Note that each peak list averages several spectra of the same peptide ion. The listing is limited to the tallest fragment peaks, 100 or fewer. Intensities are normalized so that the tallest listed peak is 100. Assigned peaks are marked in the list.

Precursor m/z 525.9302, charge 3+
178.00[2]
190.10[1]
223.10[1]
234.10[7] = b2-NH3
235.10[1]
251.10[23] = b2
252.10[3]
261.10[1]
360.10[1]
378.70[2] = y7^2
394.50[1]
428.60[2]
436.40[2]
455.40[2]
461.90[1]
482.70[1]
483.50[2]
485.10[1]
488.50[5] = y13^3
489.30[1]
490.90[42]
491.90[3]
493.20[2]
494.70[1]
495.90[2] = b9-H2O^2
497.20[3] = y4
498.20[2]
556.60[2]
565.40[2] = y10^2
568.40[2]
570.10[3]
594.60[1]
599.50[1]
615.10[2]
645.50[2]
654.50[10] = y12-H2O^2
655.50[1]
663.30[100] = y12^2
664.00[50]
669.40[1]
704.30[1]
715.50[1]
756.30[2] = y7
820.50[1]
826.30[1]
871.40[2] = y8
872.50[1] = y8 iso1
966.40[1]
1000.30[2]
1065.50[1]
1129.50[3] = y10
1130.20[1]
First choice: LHPVEEDSTAHVNK
Match probability: 0.99
Modified residues: none; Elemental formula: C67H106N20O24; Explained intensity: 52%; Bond coverage: 6 of 13; Protein: Small glutamine-rich tetratricopeptide repeat-containing protein 2 (sgt2, O13797); Residues: 67-80; Organism: Schizosaccharomyces pombe; Residues the ladder does not order: P3-V4, S8-A10, H11-K14

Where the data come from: Species sampled: Schizosaccharomyces pombe. The technique used to fragment the peptides was CID. Fragment masses are of low resolution, good to about 0.5 m/z.